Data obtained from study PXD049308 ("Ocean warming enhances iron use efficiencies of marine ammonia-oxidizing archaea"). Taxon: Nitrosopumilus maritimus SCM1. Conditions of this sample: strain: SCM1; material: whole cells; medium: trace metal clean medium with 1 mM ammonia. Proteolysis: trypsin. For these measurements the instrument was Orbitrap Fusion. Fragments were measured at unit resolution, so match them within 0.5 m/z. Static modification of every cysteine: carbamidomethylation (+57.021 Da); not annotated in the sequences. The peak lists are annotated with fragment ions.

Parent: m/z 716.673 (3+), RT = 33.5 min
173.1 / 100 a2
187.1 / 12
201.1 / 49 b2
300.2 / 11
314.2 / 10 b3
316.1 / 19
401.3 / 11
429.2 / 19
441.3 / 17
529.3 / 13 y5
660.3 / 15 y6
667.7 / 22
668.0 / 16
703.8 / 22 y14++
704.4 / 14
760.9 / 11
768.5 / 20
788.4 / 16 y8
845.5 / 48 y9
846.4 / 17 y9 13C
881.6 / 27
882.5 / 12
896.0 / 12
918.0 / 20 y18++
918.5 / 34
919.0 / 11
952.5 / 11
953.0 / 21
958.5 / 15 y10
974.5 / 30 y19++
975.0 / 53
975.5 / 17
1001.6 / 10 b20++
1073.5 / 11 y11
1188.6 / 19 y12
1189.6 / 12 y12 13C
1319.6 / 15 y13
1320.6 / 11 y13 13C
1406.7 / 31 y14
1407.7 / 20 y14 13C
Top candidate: TVLGEEISMDDLGGAMTHGSK (confidence 99%)
Molecular formula: C88H146N24O34S2
Theoretical neutral mass: 2146.9875 Da
Protein match: Carboxyl transferase (Nmar_0272, A9A340)
Protein positions: 201-221